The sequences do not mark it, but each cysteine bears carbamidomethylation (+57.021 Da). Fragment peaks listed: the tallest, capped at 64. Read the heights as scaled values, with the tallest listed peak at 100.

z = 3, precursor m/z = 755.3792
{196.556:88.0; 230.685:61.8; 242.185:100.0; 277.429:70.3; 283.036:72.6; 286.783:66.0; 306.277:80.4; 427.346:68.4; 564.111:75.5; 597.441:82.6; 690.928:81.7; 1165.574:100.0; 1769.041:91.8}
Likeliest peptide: KLDLPSCAVDAASERDFELK [0.60]
Measured neutral mass: 2263.116 Da
Matched peaks:
242.185,b2
1165.574,y10

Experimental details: The sample is from Sparus aurata. Experimental condition: material: liver; trial: hypoxia; time: 48 h. The digesting enzyme was trypsin. Mass spectrometer: Q Exactive.